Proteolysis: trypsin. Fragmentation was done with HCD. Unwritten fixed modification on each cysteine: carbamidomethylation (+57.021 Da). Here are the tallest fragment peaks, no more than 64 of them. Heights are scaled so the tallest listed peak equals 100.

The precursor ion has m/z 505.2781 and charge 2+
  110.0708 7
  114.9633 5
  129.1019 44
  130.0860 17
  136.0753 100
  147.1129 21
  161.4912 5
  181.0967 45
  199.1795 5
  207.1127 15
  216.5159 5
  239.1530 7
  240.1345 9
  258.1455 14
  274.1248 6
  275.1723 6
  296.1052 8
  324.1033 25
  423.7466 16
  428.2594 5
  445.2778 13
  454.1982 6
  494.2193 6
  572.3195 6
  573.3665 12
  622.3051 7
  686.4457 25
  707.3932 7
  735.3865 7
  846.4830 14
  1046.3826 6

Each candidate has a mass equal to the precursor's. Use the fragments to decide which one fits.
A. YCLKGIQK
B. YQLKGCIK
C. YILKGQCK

A, YCLKGIQK. The matched b and y ions number 10 for A, 3 for B and 3 for C.

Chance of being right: 0.99
Identified fragments:
m/z 147.1129: y1
m/z 275.1723: y2
m/z 445.2778: y4
m/z 573.3665: y5
m/z 686.4457: y6
m/z 846.4830: y7
m/z 423.7466: y7++
m/z 324.1033: b2
m/z 622.3051: b5
m/z 735.3865: b6
m/z 129.1019: y1-H2O
m/z 130.0860: y1-NH3
m/z 258.1455: y2-NH3
m/z 296.1052: a2
m/z 707.3932: a6
m/z 136.0753: immonium Y